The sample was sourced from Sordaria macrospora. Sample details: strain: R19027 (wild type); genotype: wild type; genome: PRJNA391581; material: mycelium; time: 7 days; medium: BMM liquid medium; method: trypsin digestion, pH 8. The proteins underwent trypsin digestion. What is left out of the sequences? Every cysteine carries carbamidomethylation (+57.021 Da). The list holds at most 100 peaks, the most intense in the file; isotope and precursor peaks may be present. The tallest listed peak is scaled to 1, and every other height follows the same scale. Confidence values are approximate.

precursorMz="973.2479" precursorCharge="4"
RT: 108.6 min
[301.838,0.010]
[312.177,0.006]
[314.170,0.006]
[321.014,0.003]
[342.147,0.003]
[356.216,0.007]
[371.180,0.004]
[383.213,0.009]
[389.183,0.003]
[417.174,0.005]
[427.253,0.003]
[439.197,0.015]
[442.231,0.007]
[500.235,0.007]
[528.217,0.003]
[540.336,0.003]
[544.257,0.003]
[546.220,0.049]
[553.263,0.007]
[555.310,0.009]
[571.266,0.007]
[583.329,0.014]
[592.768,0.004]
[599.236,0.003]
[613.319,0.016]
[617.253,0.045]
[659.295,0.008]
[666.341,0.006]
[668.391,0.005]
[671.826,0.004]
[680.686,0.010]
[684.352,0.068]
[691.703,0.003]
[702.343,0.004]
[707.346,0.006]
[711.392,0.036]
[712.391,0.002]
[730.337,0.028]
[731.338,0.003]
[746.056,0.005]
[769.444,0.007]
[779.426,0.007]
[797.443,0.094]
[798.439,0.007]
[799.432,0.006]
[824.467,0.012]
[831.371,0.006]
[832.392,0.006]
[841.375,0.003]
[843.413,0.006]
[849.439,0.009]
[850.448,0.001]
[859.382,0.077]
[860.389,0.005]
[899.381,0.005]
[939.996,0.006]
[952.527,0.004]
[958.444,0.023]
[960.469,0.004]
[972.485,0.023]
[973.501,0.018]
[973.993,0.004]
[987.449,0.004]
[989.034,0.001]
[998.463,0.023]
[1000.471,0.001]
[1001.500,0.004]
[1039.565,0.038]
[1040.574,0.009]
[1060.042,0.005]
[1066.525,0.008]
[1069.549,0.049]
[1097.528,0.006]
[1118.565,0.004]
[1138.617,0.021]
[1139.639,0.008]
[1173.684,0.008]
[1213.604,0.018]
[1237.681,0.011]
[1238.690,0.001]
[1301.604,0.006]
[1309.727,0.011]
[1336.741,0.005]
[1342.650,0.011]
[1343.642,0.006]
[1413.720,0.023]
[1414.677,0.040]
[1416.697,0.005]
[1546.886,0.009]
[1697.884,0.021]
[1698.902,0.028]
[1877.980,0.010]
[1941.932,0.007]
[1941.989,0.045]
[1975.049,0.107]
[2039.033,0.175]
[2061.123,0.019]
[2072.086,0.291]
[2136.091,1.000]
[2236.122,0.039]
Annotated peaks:
312.177	y2
314.170	LEA internal
342.147	PPM[Oxidation] internal
356.216	b3
383.213	y3
417.174	PDGF internal
427.253	b4
439.197	PPPM[Oxidation] internal
546.220	PDGFE internal
583.329	y5
613.319	b6
617.253	PDGFEA internal
666.341	b7-H2O
684.352	b7
711.392	y6
712.391	y6 13C
769.444	a8
779.426	b8-H2O
797.443	b8
798.439	b8 13C
824.467	y7
849.439	y15(2+)
952.527	y8
1039.565	y9
1040.574	y9 13C
1060.042	y19-NH3(2+)
1066.525	b11
1069.549	y29(3+)
1138.617	y10
1213.604	b12
1237.681	y11
1238.690	y11 13C
1342.650	b13
1697.884	y15
1877.980	y17-CH4SO
1941.989	y17
2039.033	y18
2072.086	y19-CH4SO
2136.091	y19
Top hit: LLEAGEALPDGFEALEVPPPM[Oxidation]PYEAVVSQIQSIAHR, probability 0.90
Modified residues: oxidation on M21
Molecular formula: C175H273N43O55S
Precursor mass error: +0.4 ppm
Cleavages seen: 21 of 35
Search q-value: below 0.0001
Protein match: Non-repetitive nucleoporin (SMACR_01145, A0A8S8ZP08)
Location: 1239-1274
Species: Sordaria macrospora
Precursor neutral mass: 3888.962 Da
Residues the ladder does not order: L1-E3, G5-E6, P9-G11, A14-V17, P20-M21, P22-A25, S32-I33, H35-R36